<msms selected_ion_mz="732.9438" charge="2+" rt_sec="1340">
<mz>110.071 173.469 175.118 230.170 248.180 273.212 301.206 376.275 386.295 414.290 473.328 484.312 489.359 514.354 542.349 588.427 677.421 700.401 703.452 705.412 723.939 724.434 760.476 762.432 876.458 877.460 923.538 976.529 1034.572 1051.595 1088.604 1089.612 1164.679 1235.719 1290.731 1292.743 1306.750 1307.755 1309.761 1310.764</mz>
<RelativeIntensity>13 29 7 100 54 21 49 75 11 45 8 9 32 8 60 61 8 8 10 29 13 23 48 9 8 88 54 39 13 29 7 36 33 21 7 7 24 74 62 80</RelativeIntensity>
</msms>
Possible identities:
  (tmt)-ALQYGDVIK(tmt) 99%
Elemental formula: C62[13C]8H115N13[15N]2O18 | Monoisotopic mass: 1463.8754 Da | Cleavages seen: 8 of 8 | Species: Chaetomium thermophilum | Precursor neutral mass: 1463.873 Da
Assignments: 230.170: cleaved tag, 877.460: b6, 376.275: y1, 588.427: y3, 542.349: b3, 923.538: y6, 301.206: b1, 760.476: y5, 414.290: b2, 976.529: b7, 1089.612: b8, 1164.679: y8, 489.359: y2, 1051.595: y7, 705.412: b4, 724.434: precursor-NH3^2, 273.212: a1, 1034.572: y7-NH3, 723.939: precursor-H2O^2, 386.295: a2, 703.452: y4, 762.432: b5, 514.354: a3, 677.421: a4

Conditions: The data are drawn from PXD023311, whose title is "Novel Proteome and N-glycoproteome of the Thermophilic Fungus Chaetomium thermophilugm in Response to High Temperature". The sample was obtained from Thermochaetoides thermophila. The sample: strain: CGMCC 3.17990; material: mycelium; medium: CCM medium; time: 3 days growth; temperature: 30, 50 and 55 °C mixed in one TMT set; fraction: 8. Digestion protease: trypsin. Fragment spectra were generated by HCD and measured on Q Exactive Plus.